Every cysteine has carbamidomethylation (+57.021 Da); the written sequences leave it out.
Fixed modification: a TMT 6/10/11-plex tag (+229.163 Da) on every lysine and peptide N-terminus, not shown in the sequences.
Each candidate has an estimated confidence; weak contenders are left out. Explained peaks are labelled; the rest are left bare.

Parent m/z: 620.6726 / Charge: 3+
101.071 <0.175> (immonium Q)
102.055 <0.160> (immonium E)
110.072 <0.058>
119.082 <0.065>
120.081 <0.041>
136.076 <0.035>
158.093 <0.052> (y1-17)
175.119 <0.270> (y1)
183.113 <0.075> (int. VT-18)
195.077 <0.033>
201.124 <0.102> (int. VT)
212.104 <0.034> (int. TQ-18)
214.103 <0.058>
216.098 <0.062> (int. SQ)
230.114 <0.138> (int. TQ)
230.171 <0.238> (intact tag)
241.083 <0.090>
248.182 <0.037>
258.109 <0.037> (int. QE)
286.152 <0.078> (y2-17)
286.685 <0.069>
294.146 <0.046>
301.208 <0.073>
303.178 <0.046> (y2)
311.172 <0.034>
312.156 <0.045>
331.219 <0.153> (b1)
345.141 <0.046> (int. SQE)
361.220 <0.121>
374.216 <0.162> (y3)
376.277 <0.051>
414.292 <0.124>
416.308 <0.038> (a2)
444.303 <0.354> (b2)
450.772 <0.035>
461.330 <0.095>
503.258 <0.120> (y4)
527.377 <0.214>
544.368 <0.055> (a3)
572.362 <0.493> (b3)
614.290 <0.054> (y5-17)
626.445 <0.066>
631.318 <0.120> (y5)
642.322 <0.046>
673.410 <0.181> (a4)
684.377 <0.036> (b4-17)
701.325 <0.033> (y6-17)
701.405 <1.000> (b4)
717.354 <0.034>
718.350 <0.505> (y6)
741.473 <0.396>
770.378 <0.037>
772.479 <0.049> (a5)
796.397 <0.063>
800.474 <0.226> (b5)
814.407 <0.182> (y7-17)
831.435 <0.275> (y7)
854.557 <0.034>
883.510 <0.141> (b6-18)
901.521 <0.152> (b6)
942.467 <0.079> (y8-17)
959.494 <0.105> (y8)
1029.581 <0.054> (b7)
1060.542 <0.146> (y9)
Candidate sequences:
1. TLQEVTQLSQEAQR 0.99
Mods: only the fixed ones; Precursor error: +0.4 ppm; Explained intensity: 76%; Organism: Homo sapiens; Residues whose order the peaks leave open: none

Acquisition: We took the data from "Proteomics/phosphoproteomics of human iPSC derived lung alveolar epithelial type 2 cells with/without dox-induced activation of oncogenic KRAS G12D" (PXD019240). This sample is of Homo sapiens origin. The sample: strain: iPSC line with NKX2-1 GFP and SFTPC tdTomato reporters; material: iPSC-derived alveolar epithelial type 2 cells; genotype: doxycycline-inducible KRAS G12D in AAVS1; extract: whole proteome; tmt mix: doxycycline vs vehicle. The proteins were cleaved with trypsin. Note that the instrument was Q Exactive HF-X. Peaks come from MaxQuant's processed lists, in which most multiply charged fragments are given as 1+.